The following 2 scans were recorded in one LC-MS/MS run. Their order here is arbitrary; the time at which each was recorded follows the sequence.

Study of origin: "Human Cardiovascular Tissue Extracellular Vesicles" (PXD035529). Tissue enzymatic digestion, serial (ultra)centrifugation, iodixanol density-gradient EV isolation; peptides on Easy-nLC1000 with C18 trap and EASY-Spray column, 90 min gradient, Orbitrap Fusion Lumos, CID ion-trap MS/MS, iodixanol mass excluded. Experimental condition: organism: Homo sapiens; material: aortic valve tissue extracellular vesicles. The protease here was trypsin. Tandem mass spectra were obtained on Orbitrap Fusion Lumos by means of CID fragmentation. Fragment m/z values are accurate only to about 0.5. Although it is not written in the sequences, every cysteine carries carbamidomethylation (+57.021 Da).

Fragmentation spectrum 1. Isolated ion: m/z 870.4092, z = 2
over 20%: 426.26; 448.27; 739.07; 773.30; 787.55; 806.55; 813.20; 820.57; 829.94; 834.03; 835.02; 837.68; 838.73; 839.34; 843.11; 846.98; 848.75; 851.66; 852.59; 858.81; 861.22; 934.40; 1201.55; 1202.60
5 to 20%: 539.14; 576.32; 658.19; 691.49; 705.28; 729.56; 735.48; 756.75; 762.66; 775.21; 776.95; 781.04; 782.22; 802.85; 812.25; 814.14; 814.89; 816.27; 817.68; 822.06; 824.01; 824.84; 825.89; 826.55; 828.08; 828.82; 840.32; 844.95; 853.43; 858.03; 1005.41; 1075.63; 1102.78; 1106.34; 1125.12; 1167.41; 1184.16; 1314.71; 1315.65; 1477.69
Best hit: YVM[Dioxidation]LPVADQDQCIR
Conf.: 90%
Next best: none found
Peak annotations:
* 1201.55 = y10+
* 1202.60 = y10+ 13C
* 861.22 = prec-H2O++
* 806.55 = b7+
* 426.26 = b3+
* 934.40 = y7+
* 448.27 = y3+
* 691.49 = y5+
* 1005.41 = y8+
* 576.32 = y4+
* 539.14 = b4+
* 735.48 = b6+
* 1314.71 = y11+
* 1477.69 = y12+
* 1315.65 = y11+ 13C
Eluted at 48.9 min

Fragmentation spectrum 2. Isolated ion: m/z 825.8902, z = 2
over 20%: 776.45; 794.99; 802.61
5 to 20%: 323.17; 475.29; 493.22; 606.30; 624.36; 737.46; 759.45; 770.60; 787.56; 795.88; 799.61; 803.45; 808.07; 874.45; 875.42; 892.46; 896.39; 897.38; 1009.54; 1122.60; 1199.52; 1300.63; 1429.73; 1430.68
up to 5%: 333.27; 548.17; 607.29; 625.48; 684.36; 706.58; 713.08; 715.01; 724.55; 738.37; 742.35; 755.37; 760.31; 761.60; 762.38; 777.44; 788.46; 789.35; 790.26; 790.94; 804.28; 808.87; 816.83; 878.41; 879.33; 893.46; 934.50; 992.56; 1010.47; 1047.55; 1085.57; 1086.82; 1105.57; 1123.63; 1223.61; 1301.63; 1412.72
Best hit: EPNSTILHPNGGTEQG
Conf.: 99%
Next best: none found
Peak annotations:
* 896.39 = y9+
* 874.45 = b8-H2O+
* 1429.73 = b14-H2O+
* 759.45 = y8+
* 737.46 = b7-H2O+
* 1009.54 = y10+
* 897.38 = y9+ 13C
* 1300.63 = b13-H2O+
* 624.36 = b6-H2O+
* 323.17 = b3-H2O+
* 892.46 = b8+
* 1122.60 = y11+
* 1199.52 = b12-H2O+
* 760.31 = y8+ 13C
* 755.37 = b7+
* 1085.57 = b10-H2O+
* 1123.63 = y11+ 13C
* 761.60 = y15++
* 1010.47 = y10+ 13C
* 742.35 = y8-NH3+
* 879.33 = y9-NH3+
* 548.17 = y6+
* 893.46 = b8+ 13C
* 878.41 = y9-H2O+
* 333.27 = y3+
* 1223.61 = y12+
* 992.56 = y10-NH3+
* 1105.57 = y11-NH3+
Eluted at 23.4 min